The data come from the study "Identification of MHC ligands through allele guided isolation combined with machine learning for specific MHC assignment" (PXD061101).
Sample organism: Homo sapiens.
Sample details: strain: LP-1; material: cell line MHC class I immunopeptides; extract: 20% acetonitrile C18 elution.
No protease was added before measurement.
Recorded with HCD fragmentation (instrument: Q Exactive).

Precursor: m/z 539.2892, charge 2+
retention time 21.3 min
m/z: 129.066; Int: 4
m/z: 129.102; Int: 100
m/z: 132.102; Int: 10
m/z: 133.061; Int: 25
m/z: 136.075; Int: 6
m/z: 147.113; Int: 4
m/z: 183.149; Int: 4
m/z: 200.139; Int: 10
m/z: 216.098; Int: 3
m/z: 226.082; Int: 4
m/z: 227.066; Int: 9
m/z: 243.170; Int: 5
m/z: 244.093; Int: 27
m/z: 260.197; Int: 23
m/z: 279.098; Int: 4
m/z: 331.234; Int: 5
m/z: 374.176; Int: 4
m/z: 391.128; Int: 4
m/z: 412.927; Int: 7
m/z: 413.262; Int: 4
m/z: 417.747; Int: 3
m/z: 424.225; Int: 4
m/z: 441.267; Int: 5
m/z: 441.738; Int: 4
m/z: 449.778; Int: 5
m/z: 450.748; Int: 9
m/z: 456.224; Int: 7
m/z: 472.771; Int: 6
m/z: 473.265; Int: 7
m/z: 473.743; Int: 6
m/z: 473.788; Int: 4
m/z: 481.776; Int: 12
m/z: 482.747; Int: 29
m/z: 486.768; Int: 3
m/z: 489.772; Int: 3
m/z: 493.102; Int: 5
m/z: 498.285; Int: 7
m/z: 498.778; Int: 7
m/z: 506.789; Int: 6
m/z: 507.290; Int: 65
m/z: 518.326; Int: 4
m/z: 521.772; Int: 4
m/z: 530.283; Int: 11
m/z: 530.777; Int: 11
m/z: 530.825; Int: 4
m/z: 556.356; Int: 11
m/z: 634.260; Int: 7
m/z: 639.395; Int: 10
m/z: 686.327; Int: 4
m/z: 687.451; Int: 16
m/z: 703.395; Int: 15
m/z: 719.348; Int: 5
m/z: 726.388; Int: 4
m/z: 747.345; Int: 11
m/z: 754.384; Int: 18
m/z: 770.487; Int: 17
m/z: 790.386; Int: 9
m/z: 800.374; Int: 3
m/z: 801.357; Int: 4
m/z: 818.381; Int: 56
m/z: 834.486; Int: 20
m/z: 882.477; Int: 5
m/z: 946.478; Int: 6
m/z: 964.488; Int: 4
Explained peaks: [(132.102, "y1"), (260.197, "y2"), (331.234, "y3"), (687.451, "y6"), (834.486, "y7"), (417.747, "y7++"), (481.776, "y8++"), (244.093, "b2"), (391.128, "b3"), (634.260, "b5"), (747.345, "b6"), (374.176, "b6++"), (818.381, "b7"), (946.478, "b8"), (473.743, "b8++"), (243.170, "y2-NH3"), (770.487, "y7-CH4SO"), (449.778, "y8-CH4SO++"), (472.771, "y8-H2O++"), (473.265, "y8-NH3++"), (226.082, "b2-H2O"), (227.066, "b2-NH3"), (754.384, "b7-CH4SO"), (800.374, "b7-H2O"), (801.357, "b7-NH3"), (882.477, "b8-CH4SO"), (216.098, "a2"), (719.348, "a6"), (790.386, "a7"), (507.290, "prec-CH4SO++"), (530.283, "prec-H2O++"), (530.777, "prec-NH3++")]
Best match: DQM(ox)SRLAKL
Match probability: 99%
Other possibilities: nothing close
Theoretical neutral mass: 1076.5648 Da
Mass error: -0.9 ppm
Share of listed intensity explained: 55%
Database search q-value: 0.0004
Protein match: Phosphatidylinositol 3-kinase catalytic subunit type 3 (PIK3C3, Q8NEB9)
Protein positions: 170-178
Order not shown by the fragments: S4-R5